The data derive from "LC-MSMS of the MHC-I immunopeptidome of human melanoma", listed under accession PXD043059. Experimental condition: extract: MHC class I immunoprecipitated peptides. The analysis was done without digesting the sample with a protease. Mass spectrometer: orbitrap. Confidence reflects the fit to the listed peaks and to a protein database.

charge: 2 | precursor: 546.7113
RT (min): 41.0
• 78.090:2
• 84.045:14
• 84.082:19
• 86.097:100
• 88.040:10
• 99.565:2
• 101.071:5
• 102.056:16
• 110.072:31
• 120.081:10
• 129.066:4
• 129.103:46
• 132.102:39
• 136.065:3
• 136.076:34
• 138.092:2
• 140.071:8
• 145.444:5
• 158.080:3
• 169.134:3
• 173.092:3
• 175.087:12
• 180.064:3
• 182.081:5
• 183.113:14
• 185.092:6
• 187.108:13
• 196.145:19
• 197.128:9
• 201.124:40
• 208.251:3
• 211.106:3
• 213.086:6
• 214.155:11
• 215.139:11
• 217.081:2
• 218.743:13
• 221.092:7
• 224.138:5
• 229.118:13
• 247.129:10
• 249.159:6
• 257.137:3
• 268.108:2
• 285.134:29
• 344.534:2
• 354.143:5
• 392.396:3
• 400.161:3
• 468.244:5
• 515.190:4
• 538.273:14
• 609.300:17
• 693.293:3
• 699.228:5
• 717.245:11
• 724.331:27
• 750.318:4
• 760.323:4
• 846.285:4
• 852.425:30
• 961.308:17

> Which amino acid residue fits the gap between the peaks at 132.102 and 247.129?
Subtraction gives 115.027, which matches the residue mass of aspartate (D) (115.027).

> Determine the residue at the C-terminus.
L/I = leucine or isoleucine.

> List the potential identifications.
FHDDSDEDL
Certainty: 99%

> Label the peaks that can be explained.
immonium E-H2O 84.045
immonium L/I 86.097
immonium D 88.040
immonium E 102.056
immonium H 110.072
immonium F 120.081
y1 132.102
y2-H2O 229.118
y2 247.129
a2 257.137
b2 285.134
b3 400.161
b4 515.190
b6-H2O 699.228
b6 717.245
b7 846.285
b8 961.308

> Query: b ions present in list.
b2, b3, b4, b6, b7 and b8.

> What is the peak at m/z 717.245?
You are looking at b6 at m/z 717.245, which corresponds to the first 6 residues (FHDDSD), charge 1+.

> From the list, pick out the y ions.
y1 and y2.

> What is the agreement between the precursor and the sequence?
Computed m/z 546.7095, giving +3.4 ppm error.